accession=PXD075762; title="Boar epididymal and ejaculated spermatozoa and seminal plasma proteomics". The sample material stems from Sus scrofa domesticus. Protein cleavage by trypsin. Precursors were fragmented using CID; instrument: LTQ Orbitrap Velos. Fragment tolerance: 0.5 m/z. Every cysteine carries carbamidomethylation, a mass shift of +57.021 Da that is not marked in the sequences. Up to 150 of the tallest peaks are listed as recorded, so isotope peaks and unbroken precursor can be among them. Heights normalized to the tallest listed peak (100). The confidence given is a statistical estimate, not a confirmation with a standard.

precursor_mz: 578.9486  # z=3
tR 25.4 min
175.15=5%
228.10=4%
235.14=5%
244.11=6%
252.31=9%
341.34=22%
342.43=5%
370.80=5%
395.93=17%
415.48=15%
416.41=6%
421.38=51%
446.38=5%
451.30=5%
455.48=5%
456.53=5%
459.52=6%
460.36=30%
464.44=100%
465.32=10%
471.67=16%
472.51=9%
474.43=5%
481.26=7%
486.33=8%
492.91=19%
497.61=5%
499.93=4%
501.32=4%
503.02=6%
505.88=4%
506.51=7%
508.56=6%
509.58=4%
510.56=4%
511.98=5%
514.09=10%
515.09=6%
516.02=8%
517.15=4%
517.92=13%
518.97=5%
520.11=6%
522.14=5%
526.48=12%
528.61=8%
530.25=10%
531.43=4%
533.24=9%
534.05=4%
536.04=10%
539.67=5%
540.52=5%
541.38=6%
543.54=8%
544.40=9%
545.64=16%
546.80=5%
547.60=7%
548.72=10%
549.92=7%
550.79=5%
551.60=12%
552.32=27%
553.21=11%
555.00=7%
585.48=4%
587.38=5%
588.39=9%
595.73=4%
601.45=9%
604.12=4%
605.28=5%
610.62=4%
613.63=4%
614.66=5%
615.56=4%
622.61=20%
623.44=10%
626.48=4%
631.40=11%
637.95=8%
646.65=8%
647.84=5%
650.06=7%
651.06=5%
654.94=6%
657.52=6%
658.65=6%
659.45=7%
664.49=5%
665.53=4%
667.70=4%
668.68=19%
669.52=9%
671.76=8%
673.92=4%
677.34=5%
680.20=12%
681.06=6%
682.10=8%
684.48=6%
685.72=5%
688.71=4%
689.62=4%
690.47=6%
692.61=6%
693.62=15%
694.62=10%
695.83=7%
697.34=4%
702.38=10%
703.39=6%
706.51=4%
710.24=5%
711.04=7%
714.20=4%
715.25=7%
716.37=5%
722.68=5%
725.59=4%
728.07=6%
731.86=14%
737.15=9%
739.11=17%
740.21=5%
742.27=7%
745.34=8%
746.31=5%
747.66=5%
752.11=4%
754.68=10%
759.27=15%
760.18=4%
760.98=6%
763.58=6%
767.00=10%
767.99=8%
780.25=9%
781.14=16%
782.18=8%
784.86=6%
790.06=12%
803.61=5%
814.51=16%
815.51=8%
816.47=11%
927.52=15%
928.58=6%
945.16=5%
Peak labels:
- y1 +R, 175.15
- y4++ +ATR, 252.31
- y7++ +ASE, 395.93
- y8++ +E, 460.36
- y9++ +D, 517.92
- y11++ +AR, 631.40
- y11+++, 421.38
- b8, 816.47
- b11++ +EAS, 552.32
- b15++, 781.14
- b9-H2O++, 464.44
Top candidate: ASSLDARDEASEATRR
How sure: 0.99
Modified residues: none
Molecular formula: C67H115N25O29
Bond coverage: 7 of 15
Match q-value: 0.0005
Observed mass: 1733.824 Da
Order taken from the database: A1-D5, A6-R7, A10-S11, A13-R15